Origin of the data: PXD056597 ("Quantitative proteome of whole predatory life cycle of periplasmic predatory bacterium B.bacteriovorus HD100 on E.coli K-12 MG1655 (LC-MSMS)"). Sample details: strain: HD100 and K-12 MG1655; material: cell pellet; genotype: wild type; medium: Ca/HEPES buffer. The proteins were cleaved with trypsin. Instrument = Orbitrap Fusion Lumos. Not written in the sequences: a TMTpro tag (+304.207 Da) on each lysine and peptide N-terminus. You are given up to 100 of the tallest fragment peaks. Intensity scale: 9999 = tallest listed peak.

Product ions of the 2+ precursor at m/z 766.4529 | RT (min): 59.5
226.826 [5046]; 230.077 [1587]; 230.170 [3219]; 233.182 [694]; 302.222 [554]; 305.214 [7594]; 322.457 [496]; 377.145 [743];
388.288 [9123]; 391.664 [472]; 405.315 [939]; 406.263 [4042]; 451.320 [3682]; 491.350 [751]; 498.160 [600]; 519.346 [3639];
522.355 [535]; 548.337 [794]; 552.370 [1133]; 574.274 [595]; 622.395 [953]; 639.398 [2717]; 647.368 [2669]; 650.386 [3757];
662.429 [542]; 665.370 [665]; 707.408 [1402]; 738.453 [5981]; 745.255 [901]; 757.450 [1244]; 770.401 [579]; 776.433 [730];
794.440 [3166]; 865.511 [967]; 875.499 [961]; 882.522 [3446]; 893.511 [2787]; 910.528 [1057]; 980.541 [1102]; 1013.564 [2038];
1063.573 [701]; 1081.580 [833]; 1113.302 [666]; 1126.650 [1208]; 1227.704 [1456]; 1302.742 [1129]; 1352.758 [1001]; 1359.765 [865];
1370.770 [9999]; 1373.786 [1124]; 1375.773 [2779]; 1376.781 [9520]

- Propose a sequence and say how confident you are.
  TLMGSVSTK (very high)

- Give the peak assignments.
  305.214	whole tag
406.263	b1
451.320	y1
491.350	a2
519.346	b2
552.370	y2
622.395	a3
639.398	y3
650.386	b3
707.408	b4
757.450	parent-H2O(2+)
776.433	b5-H2O
794.440	b5
865.511	a6
875.499	b6-H2O
882.522	y6
893.511	b6
980.541	b7
1013.564	y7
1063.573	b8-H2O
1081.580	b8
1126.650	y8

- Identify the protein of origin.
  D-alanyl-D-alanine carboxypeptidase (Bd3459, Q6MHT0), residues 366 to 374.

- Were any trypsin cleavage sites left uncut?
  Zero.

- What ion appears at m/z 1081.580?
  m/z 1081.580 corresponds to b8, i.e. the first 8 residues (TLMGSVST), charge 1+.